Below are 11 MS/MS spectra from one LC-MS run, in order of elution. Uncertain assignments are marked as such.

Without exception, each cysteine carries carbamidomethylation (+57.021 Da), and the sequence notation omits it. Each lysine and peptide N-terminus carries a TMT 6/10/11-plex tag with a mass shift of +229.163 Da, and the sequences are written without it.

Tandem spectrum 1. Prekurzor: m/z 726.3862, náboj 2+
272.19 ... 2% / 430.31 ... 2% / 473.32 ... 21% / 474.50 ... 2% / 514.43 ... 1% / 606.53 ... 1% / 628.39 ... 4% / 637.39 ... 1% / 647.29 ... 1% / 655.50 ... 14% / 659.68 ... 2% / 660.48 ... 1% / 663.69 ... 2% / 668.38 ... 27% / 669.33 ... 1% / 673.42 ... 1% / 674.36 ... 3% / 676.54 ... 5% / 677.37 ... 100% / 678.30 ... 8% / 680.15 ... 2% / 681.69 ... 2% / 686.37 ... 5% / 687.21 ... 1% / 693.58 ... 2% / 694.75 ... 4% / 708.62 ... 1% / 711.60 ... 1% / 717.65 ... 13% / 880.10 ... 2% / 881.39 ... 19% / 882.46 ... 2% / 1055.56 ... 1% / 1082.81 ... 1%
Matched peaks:
  473.32 y2+
  474.50 y2+ isotope
  677.37 p-H3PO4++
  717.65 p-H2O++
  881.39 b7-H3PO4+
  882.46 b7-H3PO4+ isotope
Top hit: SLHGSTS[Phospho]PK (moderate, 65%); alternatively S[Phospho]LHGSTSPK (very weak, 20%); alternatively anything else (very weak, 15%)
These differ only in where the modification sits.

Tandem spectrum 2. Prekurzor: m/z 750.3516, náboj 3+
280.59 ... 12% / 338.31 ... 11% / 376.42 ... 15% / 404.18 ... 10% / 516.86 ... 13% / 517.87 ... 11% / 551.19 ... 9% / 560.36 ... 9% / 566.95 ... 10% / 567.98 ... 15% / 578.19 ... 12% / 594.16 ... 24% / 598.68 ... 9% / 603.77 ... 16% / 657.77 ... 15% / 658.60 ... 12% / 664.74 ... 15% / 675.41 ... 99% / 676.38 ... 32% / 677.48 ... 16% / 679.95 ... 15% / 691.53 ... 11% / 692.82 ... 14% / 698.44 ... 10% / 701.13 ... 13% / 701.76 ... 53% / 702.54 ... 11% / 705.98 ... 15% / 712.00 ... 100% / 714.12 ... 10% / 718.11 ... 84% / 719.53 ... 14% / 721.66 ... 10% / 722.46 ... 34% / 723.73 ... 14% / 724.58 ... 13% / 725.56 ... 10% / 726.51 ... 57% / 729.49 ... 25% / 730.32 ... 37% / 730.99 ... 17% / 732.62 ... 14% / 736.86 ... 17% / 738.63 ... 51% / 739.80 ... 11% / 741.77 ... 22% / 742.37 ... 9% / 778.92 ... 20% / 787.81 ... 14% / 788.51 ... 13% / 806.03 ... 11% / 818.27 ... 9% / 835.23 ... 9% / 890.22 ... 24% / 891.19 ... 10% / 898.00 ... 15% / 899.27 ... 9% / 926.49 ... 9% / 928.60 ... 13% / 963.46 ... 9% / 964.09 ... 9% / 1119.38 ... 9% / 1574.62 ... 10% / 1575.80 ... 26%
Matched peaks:
  338.31 y4++
  376.42 y1+
  516.86 b8-H2O++ or y7++
  578.19 y3+
  657.77 b10++
  675.41 y4+
  676.38 y4+ isotope
  718.11 p-H3PO4+++
  722.46 b11++
  738.63 b12-H3PO4++
  778.92 b12-H2O++
  787.81 b12++ or b13-H3PO4++
  835.23 b6+
  928.60 b15-H2O++
  963.46 b7+
  1574.62 b12+
Top hit: SENSSTQSS[Phospho]PEMPTTK (strong, 85%); alternatively SENSSTQS[Phospho]SPEMPTTK (very weak, 10%)
These differ only in where the modification sits.

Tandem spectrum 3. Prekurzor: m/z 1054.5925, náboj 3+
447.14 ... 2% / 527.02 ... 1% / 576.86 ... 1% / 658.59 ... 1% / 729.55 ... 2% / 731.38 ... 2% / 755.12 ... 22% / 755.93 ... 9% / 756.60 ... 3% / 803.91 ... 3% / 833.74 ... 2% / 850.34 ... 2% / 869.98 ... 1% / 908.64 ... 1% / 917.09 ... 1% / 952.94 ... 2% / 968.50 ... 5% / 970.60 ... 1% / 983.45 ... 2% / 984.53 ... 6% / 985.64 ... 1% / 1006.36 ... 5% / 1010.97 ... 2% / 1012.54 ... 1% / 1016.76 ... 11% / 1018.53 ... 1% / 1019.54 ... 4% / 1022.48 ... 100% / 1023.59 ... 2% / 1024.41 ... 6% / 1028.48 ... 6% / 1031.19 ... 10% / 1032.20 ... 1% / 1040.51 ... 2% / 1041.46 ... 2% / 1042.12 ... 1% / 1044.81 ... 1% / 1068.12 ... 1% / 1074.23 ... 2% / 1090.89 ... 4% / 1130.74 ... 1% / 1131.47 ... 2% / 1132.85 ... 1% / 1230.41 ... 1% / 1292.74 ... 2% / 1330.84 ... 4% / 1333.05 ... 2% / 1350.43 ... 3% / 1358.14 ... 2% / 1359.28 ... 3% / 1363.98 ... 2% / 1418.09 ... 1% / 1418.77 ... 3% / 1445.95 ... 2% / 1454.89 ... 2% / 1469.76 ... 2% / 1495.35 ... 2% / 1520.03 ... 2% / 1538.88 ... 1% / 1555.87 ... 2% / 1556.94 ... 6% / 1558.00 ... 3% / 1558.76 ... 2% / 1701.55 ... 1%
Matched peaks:
  755.12 b8-H3PO4++
  952.94 b11++
  983.45 b5+
  1016.76 b12++
Top hit: AKPLDVKS[Phospho]PEAQTPVQEEAK (very strong, 99%)

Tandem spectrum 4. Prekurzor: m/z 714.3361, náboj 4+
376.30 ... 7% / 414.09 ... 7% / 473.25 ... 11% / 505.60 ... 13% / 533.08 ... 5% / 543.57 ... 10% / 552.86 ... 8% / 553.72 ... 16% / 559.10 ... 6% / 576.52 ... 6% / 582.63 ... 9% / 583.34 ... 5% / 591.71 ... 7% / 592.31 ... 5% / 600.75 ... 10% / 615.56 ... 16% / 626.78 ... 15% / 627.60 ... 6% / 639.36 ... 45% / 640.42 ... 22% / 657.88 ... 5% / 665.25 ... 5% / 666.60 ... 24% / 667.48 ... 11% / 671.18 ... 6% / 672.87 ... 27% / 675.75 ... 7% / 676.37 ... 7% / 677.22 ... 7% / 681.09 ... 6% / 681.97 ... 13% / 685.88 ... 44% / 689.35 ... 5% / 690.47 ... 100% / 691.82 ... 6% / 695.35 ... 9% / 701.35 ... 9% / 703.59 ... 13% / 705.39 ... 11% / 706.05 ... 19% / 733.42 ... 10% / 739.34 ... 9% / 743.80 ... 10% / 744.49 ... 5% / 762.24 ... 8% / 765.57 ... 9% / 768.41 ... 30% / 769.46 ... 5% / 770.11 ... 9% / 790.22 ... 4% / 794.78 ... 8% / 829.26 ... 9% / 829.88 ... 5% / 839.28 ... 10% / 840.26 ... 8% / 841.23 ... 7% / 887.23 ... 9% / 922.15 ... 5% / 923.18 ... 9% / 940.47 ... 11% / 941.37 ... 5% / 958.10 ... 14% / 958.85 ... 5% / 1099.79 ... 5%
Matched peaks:
  592.31 b10++
  626.78 b11-H3PO4++
  639.36 y5+
  640.42 y5+ isotope
  768.41 y6+
  769.46 y6+ isotope
  839.28 y7+
  887.23 b15++
  940.47 y8+
  941.37 y8+ isotope
  958.10 b17++
  958.85 y18++
Top hit: ETAAAHQASSS[Phospho]PPIDAATAEPYGFR (moderate, 65%); alternatively ETAAAHQAS[Phospho]SSPPIDAATAEPYGFR (very weak, 15%); alternatively ETAAAHQASS[Phospho]SPPIDAATAEPYGFR (very weak, 15%)
These differ only in where the modification sits.

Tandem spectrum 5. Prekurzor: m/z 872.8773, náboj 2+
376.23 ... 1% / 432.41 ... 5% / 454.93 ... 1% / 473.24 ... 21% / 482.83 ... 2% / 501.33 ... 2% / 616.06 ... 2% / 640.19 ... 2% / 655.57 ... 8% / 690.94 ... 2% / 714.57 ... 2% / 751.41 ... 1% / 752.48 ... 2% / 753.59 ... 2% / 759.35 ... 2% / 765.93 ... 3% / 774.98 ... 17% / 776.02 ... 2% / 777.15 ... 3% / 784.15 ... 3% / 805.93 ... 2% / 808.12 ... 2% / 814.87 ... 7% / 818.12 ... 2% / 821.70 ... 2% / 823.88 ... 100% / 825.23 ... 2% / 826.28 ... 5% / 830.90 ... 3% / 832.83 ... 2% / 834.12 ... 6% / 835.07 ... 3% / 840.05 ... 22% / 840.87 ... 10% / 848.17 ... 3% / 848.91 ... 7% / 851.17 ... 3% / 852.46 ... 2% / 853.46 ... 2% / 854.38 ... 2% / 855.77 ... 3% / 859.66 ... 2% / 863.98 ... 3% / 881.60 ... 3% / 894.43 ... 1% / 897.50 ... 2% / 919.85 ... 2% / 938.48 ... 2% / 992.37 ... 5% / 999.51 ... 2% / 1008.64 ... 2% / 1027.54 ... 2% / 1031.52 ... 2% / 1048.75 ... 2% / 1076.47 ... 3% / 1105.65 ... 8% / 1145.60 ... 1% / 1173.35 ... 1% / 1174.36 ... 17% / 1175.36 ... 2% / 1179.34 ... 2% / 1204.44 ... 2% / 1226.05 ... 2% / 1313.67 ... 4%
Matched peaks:
  432.41 b2+
  473.24 y2+
  501.33 b3-H3PO4+
  655.57 y4-H3PO4+
  753.59 y4+
  823.88 p-H3PO4++
  863.98 p-H2O++
  894.43 b6-H3PO4+
  992.37 b6+
  1048.75 y7-H3PO4+
  1105.65 b7+
  1174.36 b8-H3PO4+
  1175.36 b8-H3PO4+ isotope
  1313.67 y8+
Top hit: SDS[Phospho]DYDLS[Phospho]PK (strong, 90%); alternatively S[Phospho]DSDYDLS[Phospho]PK (very weak, 10%)
These differ only in where the modification sits.

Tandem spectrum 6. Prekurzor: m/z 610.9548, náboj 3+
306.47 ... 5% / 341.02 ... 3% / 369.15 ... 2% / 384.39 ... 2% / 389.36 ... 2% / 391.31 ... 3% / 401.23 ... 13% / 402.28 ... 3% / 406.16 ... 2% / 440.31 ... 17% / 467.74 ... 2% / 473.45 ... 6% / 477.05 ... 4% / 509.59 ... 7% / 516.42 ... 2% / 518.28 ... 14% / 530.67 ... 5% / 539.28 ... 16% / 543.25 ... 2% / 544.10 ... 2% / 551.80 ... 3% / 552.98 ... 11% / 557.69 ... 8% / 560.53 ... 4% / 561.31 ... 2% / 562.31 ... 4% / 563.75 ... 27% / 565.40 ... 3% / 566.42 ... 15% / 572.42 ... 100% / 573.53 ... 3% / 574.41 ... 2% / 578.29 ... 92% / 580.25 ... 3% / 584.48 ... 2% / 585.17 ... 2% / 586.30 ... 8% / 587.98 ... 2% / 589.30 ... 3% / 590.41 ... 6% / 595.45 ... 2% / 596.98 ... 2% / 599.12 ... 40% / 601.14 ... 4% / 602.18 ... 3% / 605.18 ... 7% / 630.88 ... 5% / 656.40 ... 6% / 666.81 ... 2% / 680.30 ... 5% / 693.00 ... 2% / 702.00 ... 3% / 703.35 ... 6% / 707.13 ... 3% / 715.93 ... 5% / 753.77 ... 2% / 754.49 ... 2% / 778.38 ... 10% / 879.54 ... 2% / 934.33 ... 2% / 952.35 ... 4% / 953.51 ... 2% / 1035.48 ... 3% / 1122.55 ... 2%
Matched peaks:
  391.31 y7-H3PO4++
  401.23 y3+
  402.28 y3+ isotope
  440.31 y7++
  518.28 b7-H2O++
  539.28 y9++
  578.29 p-H3PO4+++
  656.40 b4-H3PO4+
  666.81 b10-H3PO4++
  778.38 y6+
  952.35 b6+
  953.51 b6+ isotope
  1035.48 b7-H2O+
  1122.55 b8-H3PO4+
Top hit: LETT[Phospho]PTTS[Phospho]PLPER (strong, 90%)

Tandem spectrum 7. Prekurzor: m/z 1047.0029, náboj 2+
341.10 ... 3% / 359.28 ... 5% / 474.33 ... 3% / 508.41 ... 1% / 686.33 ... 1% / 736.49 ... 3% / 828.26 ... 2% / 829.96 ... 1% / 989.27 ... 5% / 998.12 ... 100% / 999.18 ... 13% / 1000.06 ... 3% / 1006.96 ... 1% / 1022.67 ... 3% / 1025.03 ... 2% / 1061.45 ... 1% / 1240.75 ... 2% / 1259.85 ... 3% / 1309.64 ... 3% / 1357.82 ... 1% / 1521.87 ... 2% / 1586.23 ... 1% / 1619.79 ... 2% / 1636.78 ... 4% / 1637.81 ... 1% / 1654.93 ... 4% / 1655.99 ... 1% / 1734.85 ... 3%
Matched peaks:
  359.28 y3+
  474.33 y4+
  508.41 b2+
  736.49 b4+
  998.12 p-H3PO4++
  1240.75 b6+
  1259.85 y9-H3PO4+
  1309.64 b7-H3PO4+
  1521.87 b9-H3PO4+
  1619.79 b9+
  1636.78 b10-H3PO4+
  1637.81 b10-H3PO4+ isotope
  1734.85 b10+
Top hit: YDLDFKS[Phospho]PDDPSR (very strong, 99%)

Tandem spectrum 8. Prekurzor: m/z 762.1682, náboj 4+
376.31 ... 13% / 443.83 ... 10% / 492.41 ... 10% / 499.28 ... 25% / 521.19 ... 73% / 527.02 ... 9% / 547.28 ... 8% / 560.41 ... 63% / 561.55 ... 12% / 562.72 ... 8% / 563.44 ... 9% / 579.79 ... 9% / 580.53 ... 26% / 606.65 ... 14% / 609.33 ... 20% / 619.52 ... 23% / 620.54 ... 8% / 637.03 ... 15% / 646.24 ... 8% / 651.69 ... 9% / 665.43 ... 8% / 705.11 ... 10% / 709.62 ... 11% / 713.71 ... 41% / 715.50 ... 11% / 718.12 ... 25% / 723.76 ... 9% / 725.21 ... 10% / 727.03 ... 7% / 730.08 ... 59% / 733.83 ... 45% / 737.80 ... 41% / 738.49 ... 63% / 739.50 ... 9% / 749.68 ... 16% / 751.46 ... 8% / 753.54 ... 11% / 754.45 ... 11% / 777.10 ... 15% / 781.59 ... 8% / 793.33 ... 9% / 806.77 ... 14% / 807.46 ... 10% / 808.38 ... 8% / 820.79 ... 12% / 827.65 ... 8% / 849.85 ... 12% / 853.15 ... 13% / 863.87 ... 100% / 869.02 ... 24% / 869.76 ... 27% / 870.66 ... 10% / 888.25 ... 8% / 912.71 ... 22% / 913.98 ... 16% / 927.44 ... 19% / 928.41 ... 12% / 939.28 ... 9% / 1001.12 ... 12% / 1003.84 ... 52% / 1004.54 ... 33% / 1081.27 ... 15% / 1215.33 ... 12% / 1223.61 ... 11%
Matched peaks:
  376.31 y1+
  443.83 y6++
  521.19 y8++
  606.65 b11-H3PO4++
  619.52 y3+
  620.54 y3+ isotope
  737.80 p-H3PO4++++
  751.46 b13-H2O++
  820.79 y11++
  827.65 b7-H3PO4+
  869.02 y12++
  912.71 y13++
  939.28 b14++
  1003.84 b15++
  1004.54 b8-H2O+
Top hit: ALVTSGS[Phospho]PAESPLKEPGPAVQDK (weak, 55%); alternatively ALVTS[Phospho]GSPAESPLKEPGPAVQDK (very weak, 20%); alternatively ALVT[Phospho]SGSPAESPLKEPGPAVQDK (very weak, 20%)
These differ only in where the modification sits.

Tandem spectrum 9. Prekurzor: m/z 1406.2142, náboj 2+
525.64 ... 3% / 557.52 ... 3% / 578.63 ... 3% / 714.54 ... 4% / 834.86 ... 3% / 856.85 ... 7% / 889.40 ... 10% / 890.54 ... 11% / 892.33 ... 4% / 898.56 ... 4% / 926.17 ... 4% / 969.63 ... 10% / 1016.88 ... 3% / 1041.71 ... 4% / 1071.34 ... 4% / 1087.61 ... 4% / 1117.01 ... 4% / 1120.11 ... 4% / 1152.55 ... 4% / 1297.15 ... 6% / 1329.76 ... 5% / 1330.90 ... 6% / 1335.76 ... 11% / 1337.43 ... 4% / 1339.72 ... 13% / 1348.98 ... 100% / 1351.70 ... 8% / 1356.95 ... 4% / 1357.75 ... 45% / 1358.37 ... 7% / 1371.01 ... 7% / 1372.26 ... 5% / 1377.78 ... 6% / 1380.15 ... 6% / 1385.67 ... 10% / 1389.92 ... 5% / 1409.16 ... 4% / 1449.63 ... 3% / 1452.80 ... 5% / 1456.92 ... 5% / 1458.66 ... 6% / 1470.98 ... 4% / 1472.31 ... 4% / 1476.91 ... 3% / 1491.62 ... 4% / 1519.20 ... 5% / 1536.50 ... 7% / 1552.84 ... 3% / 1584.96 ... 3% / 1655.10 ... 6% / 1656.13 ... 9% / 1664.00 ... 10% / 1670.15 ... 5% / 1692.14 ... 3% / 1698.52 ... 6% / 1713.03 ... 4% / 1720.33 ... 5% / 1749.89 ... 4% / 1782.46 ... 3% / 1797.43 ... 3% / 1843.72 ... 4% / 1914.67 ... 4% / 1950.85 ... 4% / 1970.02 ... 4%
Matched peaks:
  557.52 a3+
  889.40 y6+
  898.56 b6+
  969.63 b7+
  1329.76 y11-H3PO4+
  1339.72 y10-NH3+
  1655.10 b15+
Top hit: QVQEAIAGISSAAQATS[Phospho]PTDEAK (moderate, 80%); alternatively QVQEAIAGISSAAQAT[Phospho]SPTDEAK (very weak, 10%)
These differ only in where the modification sits.

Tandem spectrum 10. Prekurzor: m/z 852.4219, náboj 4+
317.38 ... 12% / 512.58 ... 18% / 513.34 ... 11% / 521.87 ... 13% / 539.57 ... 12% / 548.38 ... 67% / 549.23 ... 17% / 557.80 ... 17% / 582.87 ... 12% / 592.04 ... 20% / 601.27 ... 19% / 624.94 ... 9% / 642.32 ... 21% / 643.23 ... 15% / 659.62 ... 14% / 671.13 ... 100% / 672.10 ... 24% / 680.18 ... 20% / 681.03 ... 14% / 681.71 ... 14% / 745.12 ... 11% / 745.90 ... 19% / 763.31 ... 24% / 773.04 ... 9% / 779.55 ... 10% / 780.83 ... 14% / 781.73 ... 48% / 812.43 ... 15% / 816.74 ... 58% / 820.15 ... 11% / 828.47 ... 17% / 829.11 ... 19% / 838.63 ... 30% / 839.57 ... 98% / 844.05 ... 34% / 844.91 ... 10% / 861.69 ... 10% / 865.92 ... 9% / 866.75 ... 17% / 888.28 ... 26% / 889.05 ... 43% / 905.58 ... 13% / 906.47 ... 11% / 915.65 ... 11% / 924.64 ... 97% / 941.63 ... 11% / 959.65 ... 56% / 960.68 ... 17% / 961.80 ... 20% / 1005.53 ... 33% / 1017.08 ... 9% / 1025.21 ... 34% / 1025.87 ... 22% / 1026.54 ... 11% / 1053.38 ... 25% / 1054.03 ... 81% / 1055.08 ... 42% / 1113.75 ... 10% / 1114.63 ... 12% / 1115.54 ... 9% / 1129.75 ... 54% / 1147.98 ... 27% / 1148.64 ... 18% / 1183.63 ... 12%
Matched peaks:
  317.38 b1+
  780.83 b14++
  812.43 b6+
  816.74 b15++
  861.69 y6+
  865.92 b16++ or y23+++
  905.58 b17-H2O++
  941.63 b7+
  959.65 y16++
  1025.21 y17++
  1053.38 y18++
  1113.75 b9+
  1147.98 y20++
  1148.64 y8-NH3+
Top hit: SPPVAMETASTGMAAVPDALDHS[Phospho]PSSTLK (weak, 45%); alternatively SPPVAMETASTGMAAVPDALDHSPSST[Phospho]LK (very weak, 20%); alternatively SPPVAMETASTGMAAVPDALDHSPSS[Phospho]TLK (very weak, 15%); alternatively SPPVAMETASTGMAAVPDALDHSPS[Phospho]STLK (very weak, 10%)
These differ only in where the modification sits.

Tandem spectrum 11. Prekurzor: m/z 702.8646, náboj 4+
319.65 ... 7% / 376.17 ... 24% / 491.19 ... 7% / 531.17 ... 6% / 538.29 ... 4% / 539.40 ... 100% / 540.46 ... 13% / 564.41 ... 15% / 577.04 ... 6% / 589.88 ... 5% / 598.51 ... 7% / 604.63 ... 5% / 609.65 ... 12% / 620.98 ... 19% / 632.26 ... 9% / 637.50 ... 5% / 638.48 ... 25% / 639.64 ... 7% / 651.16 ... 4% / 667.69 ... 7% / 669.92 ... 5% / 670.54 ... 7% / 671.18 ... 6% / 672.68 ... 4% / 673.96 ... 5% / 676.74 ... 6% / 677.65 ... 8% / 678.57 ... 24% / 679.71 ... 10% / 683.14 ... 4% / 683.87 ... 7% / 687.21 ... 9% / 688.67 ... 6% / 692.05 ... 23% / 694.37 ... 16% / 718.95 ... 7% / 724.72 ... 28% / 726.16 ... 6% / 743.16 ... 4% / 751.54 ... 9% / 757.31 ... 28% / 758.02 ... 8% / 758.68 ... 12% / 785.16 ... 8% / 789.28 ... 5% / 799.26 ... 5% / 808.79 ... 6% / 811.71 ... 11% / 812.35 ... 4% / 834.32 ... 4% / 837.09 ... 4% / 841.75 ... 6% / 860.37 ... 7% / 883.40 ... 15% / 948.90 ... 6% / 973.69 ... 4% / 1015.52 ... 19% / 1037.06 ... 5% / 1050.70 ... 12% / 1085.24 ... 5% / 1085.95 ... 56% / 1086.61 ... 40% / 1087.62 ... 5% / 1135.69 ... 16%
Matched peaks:
  376.17 y1+
  539.40 y2+
  540.46 y2+ isotope
  564.41 b8++
  620.98 b9++
  638.48 y3+
  639.64 y3+ isotope
  841.75 y13++
  883.40 b6+
  1037.06 b18-H3PO4++
  1050.70 b17++
  1085.95 b18++
  1135.69 b19++
Top hit: IGS[Phospho]TTNPFLDIPHDPNAAVYK (weak, 45%); alternatively IGST[Phospho]TNPFLDIPHDPNAAVYK (very weak, 25%); alternatively IGSTT[Phospho]NPFLDIPHDPNAAVYK (very weak, 20%)
These differ only in where the modification sits.

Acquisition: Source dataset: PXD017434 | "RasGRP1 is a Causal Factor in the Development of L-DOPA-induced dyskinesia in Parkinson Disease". The sample comes from Mus musculus. The sample: material: striatum; treatment: L-DOPA; extract: phosphopeptide enrichment (Fe-NTA). Digest: trypsin. Precursors were fragmented using CID; instrument: Orbitrap Fusion. Low-resolution MS/MS; allow 0.5 m/z on fragment masses.